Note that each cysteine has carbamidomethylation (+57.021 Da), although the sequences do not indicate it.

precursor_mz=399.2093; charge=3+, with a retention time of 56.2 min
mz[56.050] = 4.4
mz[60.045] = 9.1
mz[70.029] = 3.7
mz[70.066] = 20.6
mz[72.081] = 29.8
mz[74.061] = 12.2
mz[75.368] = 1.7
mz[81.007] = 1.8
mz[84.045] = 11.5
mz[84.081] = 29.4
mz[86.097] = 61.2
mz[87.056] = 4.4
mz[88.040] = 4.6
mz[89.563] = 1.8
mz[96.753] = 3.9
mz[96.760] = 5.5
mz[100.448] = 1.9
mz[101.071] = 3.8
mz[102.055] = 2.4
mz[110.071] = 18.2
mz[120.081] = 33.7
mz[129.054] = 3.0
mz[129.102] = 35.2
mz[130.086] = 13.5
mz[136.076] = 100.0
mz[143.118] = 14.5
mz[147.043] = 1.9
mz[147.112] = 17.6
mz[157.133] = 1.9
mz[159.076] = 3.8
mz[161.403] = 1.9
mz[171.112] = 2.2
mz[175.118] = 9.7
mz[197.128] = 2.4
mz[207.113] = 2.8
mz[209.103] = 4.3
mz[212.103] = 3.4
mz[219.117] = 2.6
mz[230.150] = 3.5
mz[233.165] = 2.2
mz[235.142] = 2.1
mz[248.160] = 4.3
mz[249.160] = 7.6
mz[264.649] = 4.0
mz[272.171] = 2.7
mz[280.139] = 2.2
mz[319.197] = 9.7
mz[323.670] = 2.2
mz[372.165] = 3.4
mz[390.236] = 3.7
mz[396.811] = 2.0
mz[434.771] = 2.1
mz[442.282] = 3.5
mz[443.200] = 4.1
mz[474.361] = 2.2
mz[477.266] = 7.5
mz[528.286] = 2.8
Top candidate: YAHAIYSAATK, 99%
Molecular formula: C55H82N14O16; Theoretical neutral mass: 1194.6033 Da; Precursor error: +2.3 ppm; Intensity explained: 62%; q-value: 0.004; Source protein: Oligomycin sensitivity conferral protein (TRIADDRAFT_63937, B3RXR9); Precursor neutral mass: 1194.606 Da
Identified fragments: 147.112 (y1+) | 74.061 (y1++) | 248.160 (y2+) | 319.197 (y3+) | 390.236 (y4+) | 477.266 (y5+) | 372.165 (b3+) | 443.200 (b4+) | 129.102 (y1-H2O+) | 130.086 (y1-NH3+) | 230.150 (y2-H2O+) | 207.113 (a2+) | 159.076 (internal SA) | 209.103 (internal AH) | 280.139 (internal AHA) | 60.045 (imm S) | 84.081 (imm K-NH3) | 86.097 (imm L/I) | 110.071 (imm H) | 136.076 (imm Y)

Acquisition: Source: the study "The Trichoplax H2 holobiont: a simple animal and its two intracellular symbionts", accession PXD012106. Sample origin: Trichoplax sp. H2. Sample conditions: material: whole animals. Enzyme: trypsin. How were the spectra acquired? On Q Exactive, using HCD.